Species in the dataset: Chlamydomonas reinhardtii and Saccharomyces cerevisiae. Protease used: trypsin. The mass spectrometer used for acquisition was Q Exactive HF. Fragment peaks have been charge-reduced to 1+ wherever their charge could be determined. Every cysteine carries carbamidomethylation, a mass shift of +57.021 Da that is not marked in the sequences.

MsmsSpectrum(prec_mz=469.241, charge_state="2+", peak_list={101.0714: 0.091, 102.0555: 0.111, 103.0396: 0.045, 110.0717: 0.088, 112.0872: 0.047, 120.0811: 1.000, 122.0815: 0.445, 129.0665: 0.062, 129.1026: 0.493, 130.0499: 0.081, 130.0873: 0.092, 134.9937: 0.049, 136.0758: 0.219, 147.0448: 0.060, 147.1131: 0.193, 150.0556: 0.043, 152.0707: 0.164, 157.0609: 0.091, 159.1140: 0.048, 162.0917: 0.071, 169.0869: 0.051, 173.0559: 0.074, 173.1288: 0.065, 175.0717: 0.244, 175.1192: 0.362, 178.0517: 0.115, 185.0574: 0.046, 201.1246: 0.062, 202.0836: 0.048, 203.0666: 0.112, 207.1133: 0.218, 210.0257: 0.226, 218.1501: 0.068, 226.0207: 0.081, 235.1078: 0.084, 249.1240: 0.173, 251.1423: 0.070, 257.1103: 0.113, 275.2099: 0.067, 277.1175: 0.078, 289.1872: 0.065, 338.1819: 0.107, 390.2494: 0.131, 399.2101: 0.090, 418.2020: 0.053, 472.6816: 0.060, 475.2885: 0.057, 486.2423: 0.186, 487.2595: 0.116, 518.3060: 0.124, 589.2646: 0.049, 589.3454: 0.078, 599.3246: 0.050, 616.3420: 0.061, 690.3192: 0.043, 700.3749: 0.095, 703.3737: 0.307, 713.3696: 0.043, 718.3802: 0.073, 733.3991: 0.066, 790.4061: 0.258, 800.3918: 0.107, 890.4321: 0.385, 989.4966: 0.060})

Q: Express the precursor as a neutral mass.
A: Multiplying (m/z − 1.00728) by 2 gives a neutral mass of 936.467 Da.

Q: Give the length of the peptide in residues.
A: Its length is 9 residues.

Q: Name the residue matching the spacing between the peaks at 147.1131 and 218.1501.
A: The observed gap, 71.0370, agrees with the residue mass of alanine (A), 71.0371.

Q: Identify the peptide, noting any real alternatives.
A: FSSNNVAAK (confidence 0.99)

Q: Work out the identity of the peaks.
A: y(1) +K = 147.11, y(2) +A = 218.15, y(3) +A = 289.19, y(6) +NNV = 616.34, y(7) +S = 703.37, y(8) +S = 790.41, b(2) +FS = 235.11, y(1)-H2O = 129.10, y(1)-NH3 = 130.09, y(2)-NH3 = 201.12, a(2) = 207.11, imm(F) = 120.08

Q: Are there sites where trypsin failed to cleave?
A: There are none.

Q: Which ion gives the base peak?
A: Assignment for m/z 120.0811: imm(F), i.e. the immonium ion of phenylalanine.

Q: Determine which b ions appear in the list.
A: b2.